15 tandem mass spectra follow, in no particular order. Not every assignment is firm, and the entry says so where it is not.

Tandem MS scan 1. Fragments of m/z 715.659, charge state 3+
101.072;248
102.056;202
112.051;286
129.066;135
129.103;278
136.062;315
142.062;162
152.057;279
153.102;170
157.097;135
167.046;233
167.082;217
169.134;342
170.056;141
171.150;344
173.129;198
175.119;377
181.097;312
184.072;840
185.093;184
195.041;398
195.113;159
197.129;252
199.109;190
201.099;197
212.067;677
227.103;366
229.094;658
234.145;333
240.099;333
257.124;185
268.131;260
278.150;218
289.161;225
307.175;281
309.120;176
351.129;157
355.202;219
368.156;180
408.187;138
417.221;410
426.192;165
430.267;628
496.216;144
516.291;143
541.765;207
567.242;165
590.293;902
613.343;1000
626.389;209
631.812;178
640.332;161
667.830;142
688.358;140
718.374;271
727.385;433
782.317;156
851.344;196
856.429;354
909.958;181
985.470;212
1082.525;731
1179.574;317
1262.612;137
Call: NNPSTSALT(ph)PPEENPVQNR 0.98
Monoisotopic mass: 2143.9535 Da; Share of listed intensity explained: 57%; Bonds covered: 11 of 18
Peak labels: imm Q at 101.072; imm E at 102.056; internal PS-CO at 157.097; internal PS-H2O at 167.082; internal PV-CO at 169.134; y1 at 175.119; internal PS at 185.093; internal PP at 195.113; internal PV at 197.129; internal PE-CO at 199.109; a2 at 201.099; b2-NH3 at 212.067; internal PE at 227.103; b2 at 229.094; y2 at 289.161; y5++ at 307.175; b3-NH3 at 309.120; y3 at 417.221; b5-H2O at 496.216; y4 at 516.291; y9++ at 541.765; internal PPEEN at 567.242; y10++ at 590.293; y5 at 613.343; y11-H3PO4++ at 631.812; y12-H3PO4++ at 688.358; y6 at 727.385; y7 at 856.429; y17-H3PO4++ at 909.958; y8 at 985.470; y9 at 1082.525; y10 at 1179.574; y11-H3PO4 at 1262.612

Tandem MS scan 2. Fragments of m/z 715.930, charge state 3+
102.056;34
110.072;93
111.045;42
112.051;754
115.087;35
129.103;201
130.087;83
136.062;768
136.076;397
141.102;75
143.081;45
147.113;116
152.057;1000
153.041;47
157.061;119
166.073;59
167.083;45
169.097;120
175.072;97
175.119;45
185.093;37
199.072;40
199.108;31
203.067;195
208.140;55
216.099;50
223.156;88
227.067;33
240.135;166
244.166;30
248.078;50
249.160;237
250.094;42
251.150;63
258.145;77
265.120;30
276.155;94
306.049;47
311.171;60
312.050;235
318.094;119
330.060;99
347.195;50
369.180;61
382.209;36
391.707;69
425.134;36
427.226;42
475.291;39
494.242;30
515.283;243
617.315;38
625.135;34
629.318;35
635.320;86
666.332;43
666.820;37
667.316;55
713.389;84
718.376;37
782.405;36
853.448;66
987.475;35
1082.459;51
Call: LY(ph)EDESEDAT(ph)DNEAKEK 0.55; else LYEDES(ph)EDAT(ph)DNEAKEK 0.30
The site of the modification is ambiguous.
Peak labels for the leading candidate: imm E at 102.056; y1-H2O at 129.103; y1-NH3 at 130.087; imm Y at 136.076; y1 at 147.113; y2-H2O at 258.145; y2 at 276.155; y4 at 475.291; y9-H3PO4++ at 494.242; y6 at 718.376; y9-H3PO4 at 987.475

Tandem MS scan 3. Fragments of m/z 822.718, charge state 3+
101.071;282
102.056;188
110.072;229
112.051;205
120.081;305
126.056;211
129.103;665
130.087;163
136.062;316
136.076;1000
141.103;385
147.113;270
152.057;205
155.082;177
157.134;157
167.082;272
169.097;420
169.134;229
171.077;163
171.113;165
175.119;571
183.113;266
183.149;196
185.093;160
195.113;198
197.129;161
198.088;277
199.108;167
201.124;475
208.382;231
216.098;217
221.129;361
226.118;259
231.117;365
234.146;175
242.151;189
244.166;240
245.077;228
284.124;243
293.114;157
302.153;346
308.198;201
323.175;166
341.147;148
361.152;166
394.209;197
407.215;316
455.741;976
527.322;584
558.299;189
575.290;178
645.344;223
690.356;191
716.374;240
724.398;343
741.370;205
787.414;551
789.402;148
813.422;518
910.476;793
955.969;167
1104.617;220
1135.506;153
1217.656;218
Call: QSYYEASPRS(ph)PPLPPASPSAQR 0.55; else QSYYEAS(ph)PRSPPLPPASPSAQR 0.20; else QSYY(ph)EASPRSPPLPPASPSAQR 0.10
The site of the modification is ambiguous.
Peak labels for the leading candidate: a1 at 101.071; imm E at 102.056; imm Y at 136.076; y1 at 175.119; b2-H2O at 198.088; b2 at 216.098; internal PPL at 308.198; b3-H2O at 361.152; y8++ at 407.215; y9++ at 455.741; y5 at 558.299; y7 at 716.374; y8 at 813.422; y9 at 910.476; y12 at 1217.656

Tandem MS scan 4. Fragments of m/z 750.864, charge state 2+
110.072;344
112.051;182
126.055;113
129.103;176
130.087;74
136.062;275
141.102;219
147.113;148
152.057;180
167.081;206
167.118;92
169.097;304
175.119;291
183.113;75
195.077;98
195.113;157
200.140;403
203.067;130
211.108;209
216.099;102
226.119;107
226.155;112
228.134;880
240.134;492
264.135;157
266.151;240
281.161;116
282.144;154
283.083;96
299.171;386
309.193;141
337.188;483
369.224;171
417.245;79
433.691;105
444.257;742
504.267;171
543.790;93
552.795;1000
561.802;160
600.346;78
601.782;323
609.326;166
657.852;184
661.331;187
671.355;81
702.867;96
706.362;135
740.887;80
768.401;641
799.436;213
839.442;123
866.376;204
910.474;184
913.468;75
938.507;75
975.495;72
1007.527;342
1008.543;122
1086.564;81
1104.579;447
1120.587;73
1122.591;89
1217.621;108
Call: NLAPPAAPSAS(ph)PATR 0.85; else NLAPPAAPS(ph)ASPATR 0.10
The site of the modification is ambiguous.
Monoisotopic mass: 1499.7134 Da; Share of listed intensity explained: 63%; Bonds covered: 5 of 14
Peak labels for the leading candidate: internal AP-CO at 141.102; internal PP-CO at 167.118; internal AP at 169.097; y1 at 175.119; internal PP at 195.113; a2 at 200.140; b2-NH3 at 211.108; b2 at 228.134; internal PAA at 240.134; internal APP at 266.151; b3-H2O at 281.161; b3-NH3 at 282.144; b3 at 299.171; internal APPA at 337.188; y8++ at 433.691; y4 at 444.257; y11-H3PO4++ at 504.267; y12-H3PO4++ at 552.795; y12++ at 601.782; y8-H3PO4 at 768.401; y9-H3PO4 at 839.442; y8 at 866.376; y10-H3PO4 at 910.474; y11-H3PO4 at 1007.527; y12-H3PO4 at 1104.579

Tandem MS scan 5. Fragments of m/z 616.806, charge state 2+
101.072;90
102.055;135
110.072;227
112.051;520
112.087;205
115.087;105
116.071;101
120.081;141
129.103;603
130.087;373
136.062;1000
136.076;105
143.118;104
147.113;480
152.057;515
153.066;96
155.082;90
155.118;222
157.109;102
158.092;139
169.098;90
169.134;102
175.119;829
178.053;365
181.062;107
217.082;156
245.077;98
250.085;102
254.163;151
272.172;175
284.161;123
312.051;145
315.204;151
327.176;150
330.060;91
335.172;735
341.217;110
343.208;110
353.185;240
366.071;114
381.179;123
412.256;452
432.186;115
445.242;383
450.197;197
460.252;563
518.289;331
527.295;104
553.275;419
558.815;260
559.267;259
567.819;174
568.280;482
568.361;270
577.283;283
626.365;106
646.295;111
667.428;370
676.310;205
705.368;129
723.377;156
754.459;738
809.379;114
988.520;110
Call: (pyro)-QS(ph)SLSVRPPAK 0.60; else (pyro)-QSS(ph)LSVRPPAK 0.35
The site of the modification is ambiguous.
Peak labels for the leading candidate: imm Q at 101.072; imm R-NH3 at 112.087; y1-H2O at 129.103; y1-NH3 at 130.087; y1 at 147.113; b2-H3PO4 at 181.062; y3 at 315.204; internal SVR at 343.208; b3 at 366.071; b4-H3PO4 at 381.179; y4 at 412.256; p-H3PO4++ at 567.819; y5 at 568.361; y6 at 667.428; b7-H3PO4 at 723.377; y7 at 754.459; b10-H3PO4 at 988.520

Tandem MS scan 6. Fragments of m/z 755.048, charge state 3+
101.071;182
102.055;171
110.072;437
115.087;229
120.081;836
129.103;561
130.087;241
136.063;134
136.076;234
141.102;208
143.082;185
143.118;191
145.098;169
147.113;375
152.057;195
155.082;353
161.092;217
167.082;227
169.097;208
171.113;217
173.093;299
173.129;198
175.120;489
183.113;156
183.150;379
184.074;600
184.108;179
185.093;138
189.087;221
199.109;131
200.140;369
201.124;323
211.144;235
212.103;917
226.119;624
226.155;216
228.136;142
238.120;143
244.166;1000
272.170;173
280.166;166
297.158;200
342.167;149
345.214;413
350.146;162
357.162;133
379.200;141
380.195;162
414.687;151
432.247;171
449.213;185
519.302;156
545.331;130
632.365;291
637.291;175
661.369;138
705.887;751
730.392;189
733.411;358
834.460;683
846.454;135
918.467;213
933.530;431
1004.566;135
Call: TSPNPAS(ph)PLAAATAVTTSLSTPK 0.75; else TS(ph)PNPASPLAAATAVTTSLSTPK 0.10; else TSPNPASPLAAAT(ph)AVTTSLSTPK 0.10
The site of the modification is ambiguous.
Peak labels for the leading candidate: y1-H2O at 129.103; y1-NH3 at 130.087; y1 at 147.113; a2 at 161.092; b2 at 189.087; y2-H2O at 226.155; y2 at 244.166; y3 at 345.214; internal PNPA at 380.195; y4 at 432.247; y5 at 545.331; y6 at 632.365; b7-H3PO4 at 637.291; y7 at 733.411; y8 at 834.460; b10-H3PO4 at 918.467; y9 at 933.530; y10 at 1004.566

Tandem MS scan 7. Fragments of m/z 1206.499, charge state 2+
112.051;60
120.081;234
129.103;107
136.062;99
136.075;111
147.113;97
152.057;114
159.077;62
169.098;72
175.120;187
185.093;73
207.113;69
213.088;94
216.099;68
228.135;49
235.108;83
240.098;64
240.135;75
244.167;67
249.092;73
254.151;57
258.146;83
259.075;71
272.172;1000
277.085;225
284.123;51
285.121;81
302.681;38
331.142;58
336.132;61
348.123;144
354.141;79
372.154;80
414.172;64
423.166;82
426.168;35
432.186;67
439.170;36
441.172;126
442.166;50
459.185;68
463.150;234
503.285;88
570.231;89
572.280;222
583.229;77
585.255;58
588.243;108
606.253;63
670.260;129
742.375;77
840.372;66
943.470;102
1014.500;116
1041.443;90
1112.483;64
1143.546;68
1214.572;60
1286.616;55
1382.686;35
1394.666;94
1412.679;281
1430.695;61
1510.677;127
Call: SSTGGSFYDPTAEASNGISGSS(ph)PR 0.85
Monoisotopic mass: 2410.9914 Da; Share of listed intensity explained: 56%; Bonds covered: 9 of 23
Peak labels: imm F at 120.081; imm Y at 136.075; internal TG at 159.077; y1 at 175.120; internal DP-CO at 185.093; internal SF-CO at 207.113; internal DP at 213.088; internal TGG at 216.099; internal SF at 235.108; internal GIS-H2O at 240.135; internal GIS at 258.146; y2 at 272.172; b5-H2O at 372.154; internal FYD at 426.168; y3 at 439.170; b6-H2O at 459.185; y6-H3PO4 at 572.280; y5 at 583.229; b7-H2O at 606.253; y6 at 670.260; y8 at 840.372; y10-H3PO4 at 943.470; y11-H3PO4 at 1014.500; y10 at 1041.443; y11 at 1112.483; y12-H3PO4 at 1143.546; y13-H3PO4 at 1214.572; y15-H3PO4 at 1412.679; y15 at 1510.677

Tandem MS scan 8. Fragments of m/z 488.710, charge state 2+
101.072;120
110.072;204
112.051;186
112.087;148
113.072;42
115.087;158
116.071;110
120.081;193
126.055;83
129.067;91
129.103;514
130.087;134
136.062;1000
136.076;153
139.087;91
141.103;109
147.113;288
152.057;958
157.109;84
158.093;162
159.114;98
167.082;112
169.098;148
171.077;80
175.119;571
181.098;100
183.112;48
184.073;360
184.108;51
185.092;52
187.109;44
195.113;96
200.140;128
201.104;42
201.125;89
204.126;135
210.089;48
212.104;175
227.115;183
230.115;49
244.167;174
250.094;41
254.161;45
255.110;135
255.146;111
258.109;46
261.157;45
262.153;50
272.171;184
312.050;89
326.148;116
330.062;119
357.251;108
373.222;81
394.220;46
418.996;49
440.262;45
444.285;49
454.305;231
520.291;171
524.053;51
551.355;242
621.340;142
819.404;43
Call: SS(ph)TTFTPR 0.60; else S(ph)STTFTPR 0.20; else SST(ph)TFTPR 0.15
The site of the modification is ambiguous.
Peak labels for the leading candidate: imm R-NH3 at 112.087; imm F at 120.081; y1-H2O at 157.109; y1-NH3 at 158.093; y1 at 175.119; y2-H2O at 254.161; y2-NH3 at 255.146; b3-H3PO4 at 258.109; y2 at 272.171; y3 at 373.222; y4 at 520.291; y5 at 621.340

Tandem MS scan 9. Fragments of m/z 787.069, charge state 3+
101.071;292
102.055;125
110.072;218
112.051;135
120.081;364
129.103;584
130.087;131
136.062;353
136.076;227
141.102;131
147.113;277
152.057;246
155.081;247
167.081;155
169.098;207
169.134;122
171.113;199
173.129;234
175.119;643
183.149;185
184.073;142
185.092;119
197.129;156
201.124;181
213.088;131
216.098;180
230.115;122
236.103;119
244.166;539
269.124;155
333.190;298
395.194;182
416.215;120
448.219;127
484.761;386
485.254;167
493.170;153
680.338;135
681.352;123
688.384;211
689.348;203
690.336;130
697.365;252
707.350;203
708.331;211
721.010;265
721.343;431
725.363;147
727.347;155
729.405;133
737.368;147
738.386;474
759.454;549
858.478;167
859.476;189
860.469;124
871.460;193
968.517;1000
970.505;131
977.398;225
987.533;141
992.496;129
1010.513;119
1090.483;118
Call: LSQSPS(ph)VESIIAVPGNGGTAGLPK 0.70; else LSQS(ph)PSVESIIAVPGNGGTAGLPK 0.15
The site of the modification is ambiguous.
Peak labels for the leading candidate: imm Q at 101.071; imm E at 102.055; y1-H2O at 129.103; y1-NH3 at 130.087; y1 at 147.113; a2 at 173.129; b2 at 201.124; internal GGT at 216.098; internal GTA at 230.115; y2 at 244.166; internal PGN at 269.124; b4 at 416.215; y11++ at 484.761; internal PS(ph)VE at 493.170; b7-H3PO4 at 681.352; y10 at 871.460; y11 at 968.517; b9-H2O at 977.398; b10-H3PO4 at 1010.513; b10-H2O at 1090.483

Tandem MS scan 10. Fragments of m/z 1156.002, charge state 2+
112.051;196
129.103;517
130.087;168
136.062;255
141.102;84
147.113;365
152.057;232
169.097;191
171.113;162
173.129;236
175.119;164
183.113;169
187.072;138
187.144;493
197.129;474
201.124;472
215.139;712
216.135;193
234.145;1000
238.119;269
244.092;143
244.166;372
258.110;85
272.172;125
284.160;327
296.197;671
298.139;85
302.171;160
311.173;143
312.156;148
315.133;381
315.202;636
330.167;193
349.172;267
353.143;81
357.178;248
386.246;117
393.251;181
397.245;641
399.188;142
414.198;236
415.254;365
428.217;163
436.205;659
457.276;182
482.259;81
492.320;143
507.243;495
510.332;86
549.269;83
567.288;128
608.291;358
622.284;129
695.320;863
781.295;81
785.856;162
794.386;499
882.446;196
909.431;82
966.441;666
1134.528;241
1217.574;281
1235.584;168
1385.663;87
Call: LTVTLDS(ph)PATS(ph)VGDVSTASDSK 0.90; else LTVTLDS(ph)PAT(ph)SVGDVSTASDSK 0.10
The site of the modification is ambiguous.
Monoisotopic mass: 2309.9917 Da; Share of listed intensity explained: 66%; Bonds covered: 11 of 21
Peak labels for the leading candidate: y1-H2O at 129.103; y1-NH3 at 130.087; internal PA-CO at 141.102; y1 at 147.113; internal PA at 169.097; internal TV-CO at 173.129; internal TV-H2O at 183.113; a2 at 187.144; b2-H2O at 197.129; internal TV at 201.124; b2 at 215.139; y2-H2O at 216.135; y2 at 234.145; internal TVT-H2O at 284.160; b3-H2O at 296.197; internal TVT at 302.171; internal TLD-H2O at 312.156; internal TLD at 330.167; y3 at 349.172; b4-H2O at 397.245; b4 at 415.254; y4 at 436.205; y5 at 507.243; b5-H2O at 510.332; y6 at 608.291; y7 at 695.320; y8 at 794.386; y10 at 966.441; y12-H3PO4 at 1134.528; y13-H3PO4 at 1235.584

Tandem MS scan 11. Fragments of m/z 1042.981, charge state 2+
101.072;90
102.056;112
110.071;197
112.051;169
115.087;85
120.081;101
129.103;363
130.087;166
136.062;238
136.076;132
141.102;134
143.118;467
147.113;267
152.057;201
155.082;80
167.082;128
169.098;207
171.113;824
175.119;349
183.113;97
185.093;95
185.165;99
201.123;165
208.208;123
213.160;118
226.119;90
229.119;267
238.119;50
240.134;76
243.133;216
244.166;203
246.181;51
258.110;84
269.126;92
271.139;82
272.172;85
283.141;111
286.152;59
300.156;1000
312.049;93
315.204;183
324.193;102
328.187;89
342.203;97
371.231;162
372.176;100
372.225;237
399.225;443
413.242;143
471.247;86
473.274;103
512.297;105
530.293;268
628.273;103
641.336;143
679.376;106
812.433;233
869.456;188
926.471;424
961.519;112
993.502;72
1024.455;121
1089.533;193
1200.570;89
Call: AVEVLEEQYGGPGQGTGS(ph)VK 0.95
Monoisotopic mass: 2083.9463 Da; Share of listed intensity explained: 68%; Bonds covered: 7 of 19
Peak labels: imm Q at 101.072; imm E at 102.056; y1-H2O at 129.103; y1-NH3 at 130.087; imm Y at 136.076; a2 at 143.118; y1 at 147.113; internal GP at 155.082; b2 at 171.113; internal VL-CO at 185.165; internal VE-CO at 201.123; internal VL at 213.160; internal VE at 229.119; internal LE at 243.133; y2 at 246.181; internal EQ at 258.110; internal GGPG at 269.126; internal PGQ at 283.141; b3 at 300.156; y3-H3PO4 at 315.204; internal EVL-H2O at 324.193; internal VEV at 328.187; internal EVL at 342.203; a4 at 371.231; internal LEE at 372.176; y4-H3PO4 at 372.225; b4 at 399.225; internal EVLE at 471.247; y5-H3PO4 at 473.274; y6-H3PO4 at 530.293; y6 at 628.273; y9-H3PO4 at 812.433; y10-H3PO4 at 869.456; y11-H3PO4 at 926.471; y11 at 1024.455; y12-H3PO4 at 1089.533

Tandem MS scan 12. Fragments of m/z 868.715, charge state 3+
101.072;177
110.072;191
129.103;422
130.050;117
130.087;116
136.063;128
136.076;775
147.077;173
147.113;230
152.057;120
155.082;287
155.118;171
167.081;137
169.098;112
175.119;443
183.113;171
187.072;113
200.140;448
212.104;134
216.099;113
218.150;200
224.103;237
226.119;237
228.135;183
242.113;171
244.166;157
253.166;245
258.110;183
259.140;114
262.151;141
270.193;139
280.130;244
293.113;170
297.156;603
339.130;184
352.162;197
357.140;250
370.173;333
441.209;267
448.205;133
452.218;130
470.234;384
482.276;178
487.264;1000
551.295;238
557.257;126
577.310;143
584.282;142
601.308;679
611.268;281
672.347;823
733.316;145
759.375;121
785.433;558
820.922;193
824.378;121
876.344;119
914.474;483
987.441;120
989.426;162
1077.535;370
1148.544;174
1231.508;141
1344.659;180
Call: ADS(ph)TLSDGM(ox)LPGSQAYELANPQSR 0.45; else ADST(ph)LSDGM(ox)LPGSQAYELANPQSR 0.35; else ADSTLS(ph)DGM(ox)LPGSQAYELANPQSR 0.20
The site of the modification is ambiguous.
Peak labels for the leading candidate: imm Q at 101.072; imm Y at 136.076; internal PG at 155.082; y1 at 175.119; b2 at 187.072; internal NP at 212.104; internal SQ at 216.099; internal PGS-H2O at 224.103; internal PQ at 226.119; internal PGS at 242.113; y2 at 262.151; internal YE at 293.113; b4-H3PO4 at 357.140; internal PGSQ at 370.173; internal PGSQA at 441.209; y4-NH3 at 470.234; y4 at 487.264; b6-H3PO4 at 557.257; y5-NH3 at 584.282; y5 at 601.308; y6 at 672.347; y14++ at 759.375; y7 at 785.433; b9-H3PO4 at 876.344; y8 at 914.474; b10-H3PO4 at 989.426; y9 at 1077.535

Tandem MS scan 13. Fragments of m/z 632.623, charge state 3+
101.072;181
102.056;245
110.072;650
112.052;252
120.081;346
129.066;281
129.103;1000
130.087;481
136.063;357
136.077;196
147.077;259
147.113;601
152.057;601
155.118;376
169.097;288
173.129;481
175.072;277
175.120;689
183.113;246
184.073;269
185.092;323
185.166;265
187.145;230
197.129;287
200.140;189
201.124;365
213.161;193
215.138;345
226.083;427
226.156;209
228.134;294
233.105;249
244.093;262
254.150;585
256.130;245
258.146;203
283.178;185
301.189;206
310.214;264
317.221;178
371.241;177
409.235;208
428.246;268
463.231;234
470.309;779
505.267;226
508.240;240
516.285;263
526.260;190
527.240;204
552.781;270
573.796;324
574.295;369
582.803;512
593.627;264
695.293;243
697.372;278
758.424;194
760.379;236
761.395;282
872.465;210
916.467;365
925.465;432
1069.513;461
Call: SSS(ph)LATTVGSPMHQDGLK 0.50; else SSSLAT(ph)TVGSPMHQDGLK 0.20; else SSSLATT(ph)VGSPMHQDGLK 0.05; else SS(ph)SLATTVGSPMHQDGLK 0.05
The site of the modification is ambiguous.
Peak labels for the leading candidate: imm Q at 101.072; imm H at 110.072; y1-H2O at 129.103; y1-NH3 at 130.087; a2 at 147.077; y1 at 147.113; b2 at 175.072; b3-H3PO4 at 244.093; internal TVG at 258.146; y3 at 317.221; y8++ at 463.231; y10-H2O++ at 526.260; y6 at 697.372; y8 at 925.465; y10 at 1069.513

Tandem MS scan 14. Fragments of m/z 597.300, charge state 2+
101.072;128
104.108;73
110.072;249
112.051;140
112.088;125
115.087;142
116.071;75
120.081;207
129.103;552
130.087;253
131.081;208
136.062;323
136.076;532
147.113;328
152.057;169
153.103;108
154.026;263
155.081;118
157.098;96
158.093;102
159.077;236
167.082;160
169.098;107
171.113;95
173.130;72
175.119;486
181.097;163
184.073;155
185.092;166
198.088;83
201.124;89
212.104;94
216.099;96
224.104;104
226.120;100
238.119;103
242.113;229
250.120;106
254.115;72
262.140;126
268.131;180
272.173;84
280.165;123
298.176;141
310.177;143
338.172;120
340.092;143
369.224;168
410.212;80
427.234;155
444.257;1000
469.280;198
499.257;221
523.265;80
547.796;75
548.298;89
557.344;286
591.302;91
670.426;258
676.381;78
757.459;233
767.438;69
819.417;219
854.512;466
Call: SAT(ph)PSLIPATR 0.98
Monoisotopic mass: 1192.5853 Da; Share of listed intensity explained: 37%; Bonds covered: 7 of 10
Peak labels: imm R-NH3 at 112.088; a2 at 131.081; y1-NH3 at 158.093; b2 at 159.077; y1 at 175.119; b3-H3PO4 at 242.113; internal PSL-H2O at 280.165; internal PSL at 298.176; b3 at 340.092; y4-NH3 at 427.234; y4 at 444.257; y9-H3PO4++ at 469.280; y5 at 557.344; y6 at 670.426; y7 at 757.459; y8 at 854.512

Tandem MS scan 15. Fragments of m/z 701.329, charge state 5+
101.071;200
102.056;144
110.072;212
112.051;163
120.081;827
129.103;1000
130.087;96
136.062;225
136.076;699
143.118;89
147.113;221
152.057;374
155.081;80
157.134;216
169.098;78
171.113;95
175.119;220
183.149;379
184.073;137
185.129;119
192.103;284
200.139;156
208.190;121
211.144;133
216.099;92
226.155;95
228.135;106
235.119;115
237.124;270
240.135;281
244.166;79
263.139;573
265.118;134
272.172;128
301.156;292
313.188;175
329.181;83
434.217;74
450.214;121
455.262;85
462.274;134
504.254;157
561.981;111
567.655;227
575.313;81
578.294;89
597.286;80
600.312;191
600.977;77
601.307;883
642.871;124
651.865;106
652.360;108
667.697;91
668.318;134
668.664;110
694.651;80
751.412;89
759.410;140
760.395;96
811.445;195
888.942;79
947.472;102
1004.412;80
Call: AIQFGFDES(ph)PAITHST(ph)PHAAGSVPIPIPGSNAR 0.20; else AIQFGFDES(ph)PAITHSTPHAAGS(ph)VPIPIPGSNAR 0.10; else AIQFGFDES(ph)PAITHS(ph)TPHAAGSVPIPIPGSNAR 0.10; else AIQFGFDES(ph)PAIT(ph)HSTPHAAGSVPIPIPGSNAR 0.05
The site of the modification is ambiguous.
Peak labels for the leading candidate: imm Q at 101.071; imm E at 102.056; imm H at 110.072; imm F at 120.081; a2 at 157.134; y1 at 175.119; b2 at 185.129; internal AGS at 216.099; y6++ at 301.156; b3 at 313.188; internal PHAAG at 434.217; y5 at 504.254; y6 at 601.307; y8 at 811.445

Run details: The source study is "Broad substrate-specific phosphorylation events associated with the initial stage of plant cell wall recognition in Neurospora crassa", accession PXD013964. The sample analysed here came from Neurospora crassa. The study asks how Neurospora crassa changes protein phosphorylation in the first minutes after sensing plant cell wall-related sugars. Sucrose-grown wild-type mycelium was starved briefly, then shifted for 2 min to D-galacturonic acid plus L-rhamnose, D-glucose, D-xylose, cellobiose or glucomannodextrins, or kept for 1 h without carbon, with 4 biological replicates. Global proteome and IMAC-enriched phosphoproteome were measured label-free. Proteolytic enzyme: trypsin. The data come from Q Exactive.